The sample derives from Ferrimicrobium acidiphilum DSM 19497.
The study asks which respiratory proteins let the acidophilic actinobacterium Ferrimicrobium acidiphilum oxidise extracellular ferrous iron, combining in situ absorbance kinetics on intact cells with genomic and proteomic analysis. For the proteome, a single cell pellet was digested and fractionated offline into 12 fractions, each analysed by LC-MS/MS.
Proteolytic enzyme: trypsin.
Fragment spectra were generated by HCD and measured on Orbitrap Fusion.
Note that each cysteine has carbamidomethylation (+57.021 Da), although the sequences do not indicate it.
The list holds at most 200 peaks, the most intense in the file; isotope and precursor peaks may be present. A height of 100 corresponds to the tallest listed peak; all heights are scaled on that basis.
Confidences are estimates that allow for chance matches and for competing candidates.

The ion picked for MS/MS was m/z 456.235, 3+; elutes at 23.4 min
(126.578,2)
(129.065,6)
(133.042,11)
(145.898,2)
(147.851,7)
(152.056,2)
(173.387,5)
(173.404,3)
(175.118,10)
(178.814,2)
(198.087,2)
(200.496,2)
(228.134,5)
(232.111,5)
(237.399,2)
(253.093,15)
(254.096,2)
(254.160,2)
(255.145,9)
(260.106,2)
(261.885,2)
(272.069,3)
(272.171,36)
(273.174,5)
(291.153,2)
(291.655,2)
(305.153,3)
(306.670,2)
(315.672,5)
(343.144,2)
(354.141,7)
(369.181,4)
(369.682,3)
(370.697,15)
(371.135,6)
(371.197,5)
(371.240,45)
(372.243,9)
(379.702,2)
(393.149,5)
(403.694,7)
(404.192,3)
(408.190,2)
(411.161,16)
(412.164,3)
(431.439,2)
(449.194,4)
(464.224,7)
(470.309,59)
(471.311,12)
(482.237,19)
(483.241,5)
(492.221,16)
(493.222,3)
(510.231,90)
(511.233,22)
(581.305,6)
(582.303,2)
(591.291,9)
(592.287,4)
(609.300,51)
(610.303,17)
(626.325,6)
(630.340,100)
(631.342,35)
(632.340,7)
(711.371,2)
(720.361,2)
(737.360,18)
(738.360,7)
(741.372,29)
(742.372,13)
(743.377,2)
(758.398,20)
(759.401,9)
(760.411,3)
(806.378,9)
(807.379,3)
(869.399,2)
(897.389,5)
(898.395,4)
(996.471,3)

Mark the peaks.
175.12 (y1 +R), 272.17 (y2 +P), 371.24 (y3 +V), 470.31 (y4 +V), 630.34 (y5 +C), 315.67 (y5++), 758.40 (y6 +Q), 379.70 (y6++), 253.09 (b2 +DH), 354.14 (b3 +T), 411.16 (b4 +G), 510.23 (b5 +V), 609.30 (b6 +V), 305.15 (b6++), 737.36 (b7 +Q), 369.18 (b7++), 897.39 (b8 +C), 449.19 (b8++), 254.16 (y2-H2O), 255.15 (y2-NH3), 741.37 (y6-NH3), 393.15 (b4-H2O), 492.22 (b5-H2O), 591.29 (b6-H2O), 482.24 (a5), 581.31 (a6), 228.13 (internal VQ), 232.11 (internal CV-CO), 260.11 (internal CV), 133.04 (imm. C(cam)), 254.10 (b2 13C), 273.17 (y2 13C), 369.68 (b7++ 13C), 372.24 (y3 13C), 412.16 (b4 13C), 471.31 (y4 13C), 483.24 (a5 13C), 493.22 (b5-H2O 13C), 511.23 (b5 13C), 582.30 (a6 13C), 610.30 (b6 13C), 631.34 (y5 13C), 632.34 (y5 13C2), 738.36 (b7 13C), 742.37 (y6-NH3 13C), 743.38 (y6-NH3 13C2), 759.40 (y6 13C), 760.41 (y6 13C2), 898.40 (b8 13C)

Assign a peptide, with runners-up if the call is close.
DHTGVVQCVVPR
Probability correct: 99%

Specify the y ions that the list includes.
y1, y2, y3, y4, y5 and y6.

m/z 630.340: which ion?
At m/z 630.340 the ion is y5, which denotes the last 5 residues (CVVPR), charge 1+.

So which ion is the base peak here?
m/z 630.340 is labelled y5, which refers to the last 5 residues (CVVPR), charge 1+.

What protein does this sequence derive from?
Aspartate--tRNA(Asp/Asn) ligase (aspS, A0A0D8FR63), residues 56 to 67.